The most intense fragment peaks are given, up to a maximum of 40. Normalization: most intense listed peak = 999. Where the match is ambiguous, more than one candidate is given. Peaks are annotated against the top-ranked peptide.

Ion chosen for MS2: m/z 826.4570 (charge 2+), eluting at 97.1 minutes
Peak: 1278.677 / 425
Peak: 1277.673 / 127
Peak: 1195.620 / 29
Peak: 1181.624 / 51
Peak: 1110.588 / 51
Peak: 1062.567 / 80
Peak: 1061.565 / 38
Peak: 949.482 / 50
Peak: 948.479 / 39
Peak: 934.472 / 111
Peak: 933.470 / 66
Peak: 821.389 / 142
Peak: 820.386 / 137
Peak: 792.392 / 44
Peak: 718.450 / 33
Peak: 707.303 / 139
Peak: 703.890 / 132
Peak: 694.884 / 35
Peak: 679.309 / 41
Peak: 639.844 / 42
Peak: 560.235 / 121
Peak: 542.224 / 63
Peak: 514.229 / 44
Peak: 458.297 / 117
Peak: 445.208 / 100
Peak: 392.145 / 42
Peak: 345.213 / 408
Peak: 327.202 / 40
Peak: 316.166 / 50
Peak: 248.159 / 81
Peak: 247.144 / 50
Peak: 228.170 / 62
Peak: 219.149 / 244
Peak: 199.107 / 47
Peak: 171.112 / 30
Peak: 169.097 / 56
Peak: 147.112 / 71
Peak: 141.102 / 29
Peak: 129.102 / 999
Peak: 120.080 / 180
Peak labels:
Imm-F 120.080
y1-H2O 129.102
y1 147.112
a2 219.149
b2 247.144
y2 248.159
int PAF 316.166
y3-H2O 327.202
y3 345.213
int FED 392.145
int PAFE 445.208
y4 458.297
int PAFED 560.235
y12-NH3^2 694.884
int PAFEDF 707.303
y6 718.450
b8 934.472
y11 1277.673
Potential peptides:
1. FVKPAFEDFILPTK: very strong
Modified residues: none
Formula: C82H122N16O20
Precursor mass error: -1.6 ppm
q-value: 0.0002
Observed mass: 1650.899 Da
Order not shown by the fragments: F1-V2, P4-D8, F9-I10

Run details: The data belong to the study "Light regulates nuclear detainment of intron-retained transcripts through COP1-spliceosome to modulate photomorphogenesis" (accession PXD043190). The specimen is from Arabidopsis thaliana. Conditions of this sample: genotype: DCS3 overexpression (HA tag); treatment: immunoprecipitation bait DCS3 (HA tag). The proteins underwent trypsin digestion. The peptide ions were fragmented by HCD; the mass spectrometer was Orbitrap Fusion.